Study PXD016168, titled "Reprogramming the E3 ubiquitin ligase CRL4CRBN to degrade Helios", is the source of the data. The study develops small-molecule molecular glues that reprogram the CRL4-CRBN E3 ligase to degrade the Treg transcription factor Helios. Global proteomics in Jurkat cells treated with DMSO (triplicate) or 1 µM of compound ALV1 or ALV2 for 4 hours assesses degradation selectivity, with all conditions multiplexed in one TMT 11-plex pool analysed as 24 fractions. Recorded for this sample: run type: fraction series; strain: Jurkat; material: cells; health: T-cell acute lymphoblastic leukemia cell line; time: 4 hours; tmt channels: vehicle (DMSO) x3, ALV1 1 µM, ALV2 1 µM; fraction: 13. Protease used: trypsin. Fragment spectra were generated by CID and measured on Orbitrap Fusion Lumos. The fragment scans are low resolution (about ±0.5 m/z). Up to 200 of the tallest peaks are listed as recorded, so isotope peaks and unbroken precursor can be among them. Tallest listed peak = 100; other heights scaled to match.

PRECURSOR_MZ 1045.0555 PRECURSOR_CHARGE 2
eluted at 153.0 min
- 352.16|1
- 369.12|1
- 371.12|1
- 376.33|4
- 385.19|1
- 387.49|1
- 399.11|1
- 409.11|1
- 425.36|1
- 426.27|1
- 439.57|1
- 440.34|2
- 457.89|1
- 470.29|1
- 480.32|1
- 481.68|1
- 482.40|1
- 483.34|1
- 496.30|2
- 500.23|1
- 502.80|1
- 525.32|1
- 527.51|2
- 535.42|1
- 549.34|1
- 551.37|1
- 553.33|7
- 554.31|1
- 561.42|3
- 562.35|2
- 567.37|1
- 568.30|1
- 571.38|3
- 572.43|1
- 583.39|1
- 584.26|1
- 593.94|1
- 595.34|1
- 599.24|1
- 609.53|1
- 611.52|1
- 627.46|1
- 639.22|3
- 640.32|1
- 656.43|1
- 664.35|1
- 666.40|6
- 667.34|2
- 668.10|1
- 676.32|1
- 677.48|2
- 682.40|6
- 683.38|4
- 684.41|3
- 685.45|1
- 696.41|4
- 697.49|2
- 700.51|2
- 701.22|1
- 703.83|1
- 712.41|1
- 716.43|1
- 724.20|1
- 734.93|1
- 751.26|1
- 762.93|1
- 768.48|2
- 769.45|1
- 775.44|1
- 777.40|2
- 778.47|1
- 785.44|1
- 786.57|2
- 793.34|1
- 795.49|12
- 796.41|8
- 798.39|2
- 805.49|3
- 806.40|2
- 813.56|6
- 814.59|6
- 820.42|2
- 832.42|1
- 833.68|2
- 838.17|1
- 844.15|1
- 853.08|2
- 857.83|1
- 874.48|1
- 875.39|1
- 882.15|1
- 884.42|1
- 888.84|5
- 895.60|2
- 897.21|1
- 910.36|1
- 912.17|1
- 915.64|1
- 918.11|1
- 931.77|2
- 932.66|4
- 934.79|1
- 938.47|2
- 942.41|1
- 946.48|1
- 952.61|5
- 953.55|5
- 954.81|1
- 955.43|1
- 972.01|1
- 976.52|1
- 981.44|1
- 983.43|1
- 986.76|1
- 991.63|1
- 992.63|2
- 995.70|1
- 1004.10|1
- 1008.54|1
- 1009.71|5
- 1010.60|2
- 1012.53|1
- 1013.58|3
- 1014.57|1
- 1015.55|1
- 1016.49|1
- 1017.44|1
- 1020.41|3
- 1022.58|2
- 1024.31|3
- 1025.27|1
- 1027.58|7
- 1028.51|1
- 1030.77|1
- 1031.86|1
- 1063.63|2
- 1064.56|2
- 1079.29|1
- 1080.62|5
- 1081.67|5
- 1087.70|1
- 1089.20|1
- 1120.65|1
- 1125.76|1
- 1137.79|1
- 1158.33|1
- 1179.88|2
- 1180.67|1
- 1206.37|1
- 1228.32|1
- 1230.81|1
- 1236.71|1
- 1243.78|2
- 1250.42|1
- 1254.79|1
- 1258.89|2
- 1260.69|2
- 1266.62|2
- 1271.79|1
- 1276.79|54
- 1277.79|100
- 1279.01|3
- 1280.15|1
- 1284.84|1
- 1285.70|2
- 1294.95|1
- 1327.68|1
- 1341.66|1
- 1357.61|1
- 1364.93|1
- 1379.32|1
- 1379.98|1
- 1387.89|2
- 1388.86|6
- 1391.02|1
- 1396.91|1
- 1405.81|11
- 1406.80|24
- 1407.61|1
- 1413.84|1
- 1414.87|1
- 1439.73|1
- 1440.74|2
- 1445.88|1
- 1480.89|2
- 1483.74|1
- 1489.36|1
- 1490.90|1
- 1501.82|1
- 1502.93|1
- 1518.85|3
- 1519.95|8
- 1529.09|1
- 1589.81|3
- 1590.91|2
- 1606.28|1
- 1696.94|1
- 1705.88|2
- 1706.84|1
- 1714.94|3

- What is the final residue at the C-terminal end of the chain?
  It is lysine (K).

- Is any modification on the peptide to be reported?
  Yes, specifically a TMT 6/10/11-plex tag on K17.

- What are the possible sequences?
  LTVADALEPVQFEDGQK(tmt)
Probability: 99%
Alternatives: none found

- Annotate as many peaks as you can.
  1276.79  y9
795.49  b8-H2O or y12^2
1405.81  y10
553.33  b6-H2O
813.56  b8
1388.86  y10-NH3
666.40  b7-H2O
952.61  y6
1009.71  b10
1080.62  y7
376.33  y1
805.49  y5
1518.85  y11
561.42  y3
571.38  b6
1589.81  y12
992.63  b10-NH3
1590.91  y12+i
1387.89  y10-H2O
806.40  y5+i
667.34  b7-H2O+i
1010.60  b10+i
554.31  b6-H2O+i
572.43  b6+i

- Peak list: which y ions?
  y1, y3, y5, y6, y7, y9, y10, y11 and y12.

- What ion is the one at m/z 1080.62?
  m/z 1080.62: y7, the last 7 residues (QFEDGQK), charge 1+.

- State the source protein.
  cAMP-dependent protein kinase type I-alpha regulatory subunit (PRKAR1A, P10644), residues 265 to 281.